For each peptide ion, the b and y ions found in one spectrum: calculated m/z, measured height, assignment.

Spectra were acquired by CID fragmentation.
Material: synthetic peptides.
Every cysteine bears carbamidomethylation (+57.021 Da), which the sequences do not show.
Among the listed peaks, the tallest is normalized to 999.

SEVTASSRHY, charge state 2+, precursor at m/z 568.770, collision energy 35
#1 182.081 | 29 [y1]
#2 217.082 | 395 [b2]
#3 316.150 | 156 [b3]
#4 319.140 | 146 [y2]
#5 325.156 | 4 [y5++]
#6 360.675 | 40 [y6++]
#7 409.704 | 36 [b8++]
#8 411.199 | 230 [y7++]
#9 417.198 | 134 [b4]
#10 460.733 | 999 [y8++]
#11 475.241 | 159 [y3]
#12 478.233 | 618 [b9++]
#13 488.235 | 107 [b5]
#14 525.254 | 78 [y9++]
#15 562.273 | 304 [y4]
#16 575.267 | 8 [b6]
#17 649.305 | 843 [y5]
#18 662.299 | 9 [b7]
#19 720.342 | 642 [y6]
#20 818.400 | 243 [b8]
#21 821.390 | 808 [y7]
#22 920.458 | 218 [y8]
#23 955.459 | 75 [b9]

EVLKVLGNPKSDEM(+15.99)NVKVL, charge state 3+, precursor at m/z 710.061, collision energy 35
#1 229.118 | 59 [b2]
#2 231.170 | 65 [y2]
#3 285.186 | 5 [b5++]
#4 342.202 | 62 [b3]
#5 359.265 | 138 [y3]
#6 360.210 | 24 [y6++]
#7 370.239 | 9 [b7++]
#8 427.261 | 18 [b8++]
#9 458.334 | 27 [y4]
#10 470.297 | 56 [b4]
#11 482.244 | 15 [y8++]
#12 569.366 | 155 [b5]
#13 572.377 | 104 [y5]
#14 583.351 | 49 [b11++]
#15 638.334 | 151 [y11++]
#16 640.864 | 191 [b12++]
#17 695.356 | 138 [y12++]
#18 719.412 | 61 [y6]
#19 723.867 | 144 [y13++]
#20 739.471 | 78 [b7]
#21 778.903 | 84 [b14++]
#22 780.409 | 409 [y14++]
#23 829.943 | 669 [y15++]
#24 835.925 | 397 [b15++]
#25 848.455 | 121 [y7]
#26 853.514 | 442 [b8]
#27 885.459 | 999 [b16++]
#28 893.990 | 465 [y16++]
#29 949.506 | 912 [b17++]
#30 950.532 | 379 [y17++]
#31 950.567 | 379 [b9]
#32 963.482 | 84 [y8]
#33 999.040 | 62 [b18++]
#34 1000.066 | 92 [y18++]
#35 1050.514 | 188 [y9]
#36 1078.662 | 45 [b10]
#37 1165.694 | 6 [b11]
#38 1178.609 | 8 [y10]
#39 1275.661 | 13 [y11]
#40 1280.721 | 12 [b12]
#41 1389.704 | 1 [y12]
#42 1409.763 | 5 [b13]
#43 1556.799 | 3 [b14]
#44 1769.910 | 1 [b16]
#45 1786.973 | 1 [y16]

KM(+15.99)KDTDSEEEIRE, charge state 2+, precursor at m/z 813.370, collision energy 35
#1 276.138 | 27 [b2]
#2 304.162 | 35 [y2]
#3 368.171 | 1 [b6++]
#4 404.233 | 42 [b3]
#5 417.246 | 236 [y3]
#6 446.206 | 4 [y7++]
#7 476.208 | 1 [b8++]
#8 519.260 | 40 [b4]
#9 540.729 | 1 [b9++]
#10 546.288 | 115 [y4]
#11 605.251 | 3 [b10++]
#12 620.307 | 27 [b5]
#13 675.331 | 301 [y5]
#14 675.805 | 301 [y11++]
#15 735.334 | 234 [b6]
#16 739.843 | 222 [b12++]
#17 749.322 | 999 [y12++]
#18 804.373 | 303 [y6]
#19 822.366 | 2 [b7]
#20 891.405 | 621 [y7]
#21 951.409 | 48 [b8]
#22 1006.432 | 128 [y8]
#23 1080.451 | 48 [b9]
#24 1107.480 | 436 [y9]
#25 1209.494 | 113 [b10]
#26 1222.507 | 301 [y10]
#27 1322.578 | 28 [b11]
#28 1350.602 | 238 [y11]
#29 1497.637 | 28 [y12]

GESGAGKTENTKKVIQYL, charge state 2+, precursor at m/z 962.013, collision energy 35
#1 295.165 | 13 [y2]
#2 331.125 | 5 [b4]
#3 402.162 | 21 [b5]
#4 409.188 | 12 [b9++]
#5 423.224 | 43 [y3]
#6 459.183 | 22 [b6]
#7 466.209 | 9 [b10++]
#8 536.308 | 26 [y4]
#9 553.832 | 20 [y9++]
#10 580.781 | 23 [b12++]
#11 587.278 | 60 [b7]
#12 618.353 | 7 [y10++]
#13 635.376 | 45 [y5]
#14 644.828 | 39 [b13++]
#15 688.326 | 29 [b8]
#16 694.362 | 41 [b14++]
#17 732.925 | 38 [y12++]
#18 750.904 | 149 [b15++]
#19 761.435 | 52 [y13++]
#20 763.471 | 139 [y6]
#21 796.954 | 113 [y14++]
#22 814.934 | 736 [b16++]
#23 817.369 | 119 [b9]
#24 825.465 | 71 [y15++]
#25 868.981 | 441 [y16++]
#26 891.566 | 68 [y7]
#27 896.465 | 999 [b17++]
#28 931.412 | 98 [b10]
#29 933.502 | 13 [y17++]
#30 992.614 | 31 [y8]
#31 1032.459 | 30 [b11]
#32 1106.657 | 83 [y9]
#33 1160.554 | 112 [b12]
#34 1235.699 | 39 [y10]
#35 1288.649 | 127 [b13]
#36 1336.747 | 132 [y11]
#37 1387.718 | 130 [b14]
#38 1464.842 | 5 [y12]
#39 1500.802 | 185 [b15]
#40 1521.864 | 20 [y13]
#41 1592.901 | 4 [y14]
#42 1628.860 | 12 [b16]

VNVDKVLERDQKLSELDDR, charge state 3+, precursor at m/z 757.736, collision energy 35
#1 214.119 | 21 [b2]
#2 290.146 | 999 [y2]
#3 313.187 | 59 [b3]
#4 324.153 | 2 [y5++]
#5 405.173 | 42 [y3]
#6 424.211 | 19 [y7++]
#7 428.214 | 106 [b4]
#8 449.256 | 3 [b8++]
#9 488.259 | 45 [y8++]
#10 518.257 | 135 [y4]
#11 527.306 | 49 [b9++]
#12 552.288 | 168 [y9++]
#13 556.309 | 186 [b5]
#14 584.820 | 169 [b10++]
#15 609.802 | 48 [y10++]
#16 647.299 | 97 [y5]
#17 648.849 | 92 [b11++]
#18 655.377 | 176 [b6]
#19 687.852 | 239 [y11++]
#20 712.896 | 205 [b12++]
#21 734.332 | 409 [y6]
#22 752.374 | 1 [y12++]
#23 768.461 | 48 [b7]
#24 769.438 | 224 [b13++]
#25 808.916 | 771 [y13++]
#26 812.954 | 95 [b14++]
#27 847.416 | 433 [y7]
#28 858.450 | 951 [y14++]
#29 877.476 | 221 [b15++]
#30 897.504 | 79 [b8]
#31 922.497 | 894 [y15++]
#32 934.018 | 146 [b16++]
#33 975.511 | 118 [y8]
#34 980.011 | 910 [y16++]
#35 1049.045 | 692 [b18++]
#36 1053.605 | 38 [b9]
#37 1086.566 | 166 [y18++]
#38 1103.569 | 153 [y9]
#39 1168.632 | 387 [b10]
#40 1218.596 | 33 [y10]
#41 1296.691 | 45 [b11]
#42 1374.697 | 1 [y11]
#43 1424.786 | 14 [b12]
#44 1503.740 | 1 [y12]
#45 1537.870 | 5 [b13]
#46 1616.824 | 1 [y13]
#47 1624.902 | 1 [b14]
#48 1753.944 | 1 [b15]
#49 1867.028 | 1 [b16]

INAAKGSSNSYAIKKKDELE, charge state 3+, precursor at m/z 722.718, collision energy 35
#1 228.134 | 62 [b2]
#2 249.655 | 1 [b5++]
#3 261.145 | 18 [y2]
#4 278.166 | 1 [b6++]
#5 299.171 | 102 [b3]
#6 365.198 | 3 [b8++]
#7 370.208 | 47 [b4]
#8 381.206 | 3 [y6++]
#9 390.187 | 14 [y3]
#10 422.220 | 3 [b9++]
#11 445.253 | 27 [y7++]
#12 465.736 | 8 [b10++]
#13 498.303 | 18 [b5]
#14 501.795 | 30 [y8++]
#15 505.214 | 12 [y4]
#16 537.314 | 45 [y9++]
#17 547.267 | 8 [b11++]
#18 555.325 | 21 [b6]
#19 582.786 | 34 [b12++]
#20 618.845 | 36 [y10++]
#21 633.309 | 83 [y5]
#22 639.328 | 14 [b13++]
#23 642.357 | 34 [b7]
#24 662.361 | 44 [y11++]
#25 703.375 | 11 [b14++]
#26 729.389 | 6 [b8]
#27 761.404 | 343 [y6]
#28 767.423 | 64 [b15++]
#29 806.415 | 102 [y14++]
#30 831.470 | 88 [b16++]
#31 834.926 | 999 [y15++]
#32 843.432 | 15 [b9]
#33 888.984 | 106 [b17++]
#34 889.499 | 330 [y7]
#35 898.973 | 478 [y16++]
#36 930.464 | 38 [b10]
#37 934.492 | 361 [y17++]
#38 953.505 | 182 [b18++]
#39 970.010 | 370 [y18++]
#40 1002.583 | 99 [y8]
#41 1010.047 | 92 [b19++]
#42 1027.032 | 70 [y19++]
#43 1073.620 | 65 [y9]
#44 1093.527 | 13 [b11]
#45 1164.564 | 60 [b12]
#46 1236.683 | 12 [y10]
#47 1277.648 | 40 [b13]
#48 1323.715 | 4 [y11]
#49 1405.743 | 3 [b14]
#50 1437.758 | 1 [y12]
#51 1524.790 | 1 [y13]
#52 1533.838 | 1 [b15]
#53 1611.822 | 1 [y14]
#54 1668.844 | 2 [y15]